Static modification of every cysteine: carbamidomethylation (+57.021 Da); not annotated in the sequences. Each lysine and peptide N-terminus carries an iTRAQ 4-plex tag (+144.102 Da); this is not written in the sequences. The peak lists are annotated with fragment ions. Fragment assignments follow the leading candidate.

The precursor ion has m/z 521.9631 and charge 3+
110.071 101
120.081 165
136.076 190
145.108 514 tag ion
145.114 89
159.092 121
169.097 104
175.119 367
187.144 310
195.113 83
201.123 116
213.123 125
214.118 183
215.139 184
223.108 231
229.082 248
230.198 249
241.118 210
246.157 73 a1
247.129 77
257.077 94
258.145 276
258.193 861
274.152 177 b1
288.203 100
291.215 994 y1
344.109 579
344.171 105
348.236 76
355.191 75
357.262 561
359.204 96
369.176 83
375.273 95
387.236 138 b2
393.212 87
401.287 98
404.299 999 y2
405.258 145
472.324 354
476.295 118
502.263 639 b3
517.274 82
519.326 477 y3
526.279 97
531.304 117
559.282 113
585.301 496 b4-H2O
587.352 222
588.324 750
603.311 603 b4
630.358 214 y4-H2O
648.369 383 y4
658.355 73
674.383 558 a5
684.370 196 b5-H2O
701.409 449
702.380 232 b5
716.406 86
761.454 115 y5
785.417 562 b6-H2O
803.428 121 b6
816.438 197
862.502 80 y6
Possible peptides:
* ELDTVTLEDIK | very high
Modified residues: only the fixed ones; Molecular formula: C63[13C]6H118N14[15N]2O24; Monoisotopic mass: 1562.8647 Da; Matched intensity: 45%; Backbone bonds with an ion: 10 of 10; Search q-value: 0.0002; Protein: 26S proteasome non-ATPase regulatory subunit 3 (Psmd3, P14685); Location: 62-72; Organism: Mus musculus; Neutral mass: 1562.867 Da; Order taken from the database: none

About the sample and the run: This one is from Mus musculus. Sample conditions: material: sperm; itraq mix: Cmtm4 knockout and wild type. Digestion protease: trypsin. The mass spectrometer used for acquisition was Q Exactive.